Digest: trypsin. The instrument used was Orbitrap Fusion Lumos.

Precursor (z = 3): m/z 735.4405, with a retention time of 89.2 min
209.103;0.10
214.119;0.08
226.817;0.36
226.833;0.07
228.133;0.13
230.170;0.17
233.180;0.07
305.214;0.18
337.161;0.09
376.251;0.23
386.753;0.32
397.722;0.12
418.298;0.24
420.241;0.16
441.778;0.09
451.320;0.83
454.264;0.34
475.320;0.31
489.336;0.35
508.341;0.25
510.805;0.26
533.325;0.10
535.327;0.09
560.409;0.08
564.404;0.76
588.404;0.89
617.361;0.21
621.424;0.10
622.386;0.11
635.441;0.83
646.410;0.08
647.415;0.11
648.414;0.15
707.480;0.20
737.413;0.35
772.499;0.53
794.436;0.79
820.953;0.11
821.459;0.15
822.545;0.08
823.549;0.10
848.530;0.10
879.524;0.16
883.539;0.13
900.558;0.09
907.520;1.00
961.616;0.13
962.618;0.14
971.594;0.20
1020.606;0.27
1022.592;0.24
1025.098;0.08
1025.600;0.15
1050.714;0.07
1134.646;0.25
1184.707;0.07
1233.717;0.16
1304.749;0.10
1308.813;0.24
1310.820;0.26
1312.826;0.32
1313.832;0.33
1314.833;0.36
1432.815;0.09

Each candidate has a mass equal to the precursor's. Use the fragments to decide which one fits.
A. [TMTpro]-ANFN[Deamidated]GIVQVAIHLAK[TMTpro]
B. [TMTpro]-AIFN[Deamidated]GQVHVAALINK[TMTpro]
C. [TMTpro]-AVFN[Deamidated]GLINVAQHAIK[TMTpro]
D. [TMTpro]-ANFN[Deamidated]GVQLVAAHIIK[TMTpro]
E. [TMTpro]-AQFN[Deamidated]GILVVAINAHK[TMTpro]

C
A count of matched b and y ions gives 6 for A, 3 for B, 20 for C, 4 for D and 2 for E.

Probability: 99%
Interpreted peaks: {"451.320": "y1 +K[TMTpro]", "564.404": "y2 +I", "635.441": "y3 +A", "772.499": "y4 +H", "386.753": "y4(2+)", "900.558": "y5 +Q", "971.594": "y6 +A", "1184.707": "y8 +NV", "376.251": "b1 +[TMTpro]-A", "475.320": "b2 +V", "622.386": "b3 +F", "737.413": "b4 +N[Deamidated]", "794.436": "b5 +G", "907.520": "b6 +L", "1020.606": "b7 +I", "1134.646": "b8 +N", "1233.717": "b9 +V", "1304.749": "b10 +A", "1432.815": "b11 +Q", "820.953": "b13(2+) +HA", "883.539": "y5-NH3", "879.524": "a6", "209.103": "int. HA", "214.119": "int. NV", "228.133": "int. IN", "337.161": "int. AQH", "305.214": "cleaved tag", "821.459": "b13(2+) iso1"}